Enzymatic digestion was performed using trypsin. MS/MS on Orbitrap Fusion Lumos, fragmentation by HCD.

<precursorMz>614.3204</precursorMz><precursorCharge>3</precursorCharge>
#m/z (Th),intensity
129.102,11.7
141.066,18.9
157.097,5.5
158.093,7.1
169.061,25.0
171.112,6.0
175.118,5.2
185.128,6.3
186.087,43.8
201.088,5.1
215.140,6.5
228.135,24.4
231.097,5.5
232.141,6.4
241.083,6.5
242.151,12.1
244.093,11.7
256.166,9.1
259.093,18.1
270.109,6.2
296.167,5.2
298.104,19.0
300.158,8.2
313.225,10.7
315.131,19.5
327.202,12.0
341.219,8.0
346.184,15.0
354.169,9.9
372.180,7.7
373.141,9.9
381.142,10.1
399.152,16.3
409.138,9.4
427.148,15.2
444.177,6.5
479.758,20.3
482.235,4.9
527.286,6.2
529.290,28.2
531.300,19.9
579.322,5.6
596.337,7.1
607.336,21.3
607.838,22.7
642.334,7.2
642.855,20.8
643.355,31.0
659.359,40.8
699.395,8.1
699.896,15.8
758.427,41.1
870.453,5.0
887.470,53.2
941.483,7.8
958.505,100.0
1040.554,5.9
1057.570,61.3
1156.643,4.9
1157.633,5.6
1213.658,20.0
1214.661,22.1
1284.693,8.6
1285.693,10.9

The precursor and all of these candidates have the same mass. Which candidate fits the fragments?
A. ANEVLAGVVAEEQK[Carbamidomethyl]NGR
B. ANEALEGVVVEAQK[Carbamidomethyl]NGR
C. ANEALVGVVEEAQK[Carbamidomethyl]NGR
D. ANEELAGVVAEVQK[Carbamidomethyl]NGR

D (ANEELAGVVAEVQK[Carbamidomethyl]NGR).

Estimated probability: 0.90
Fragment annotation:
129.102,int GV-28
157.097,int GV
158.093,a2
169.061,b2-17
171.112,int VA
175.118,y1
185.128,int LA
186.087,b2
201.088,int AE
228.135,int VQ
231.097,int EE-28
232.141,y2
241.083,int EE-18
242.151,int LAG
244.093,int NE
256.166,int GVV
259.093,int EE
298.104,b3-17
300.158,int VAE
315.131,b3
327.202,int AGVV
341.219,int LAGV
346.184,y3
427.148,b4-17
444.177,b4
479.758,y8^2+
529.290,y9^2+
531.300,y4
607.336,y11^2+
607.838,y11^2+ isotope
642.334,y5-17
642.855,y12^2+
643.355,y12^2+ isotope
659.359,y5
699.395,y13^2+
758.427,y6
887.470,y7
941.483,y8-17
958.505,y8
1040.554,y9-17
1057.570,y9
1156.643,y10
1213.658,y11
1214.661,y11 isotope
1284.693,y12
1285.693,y12 isotope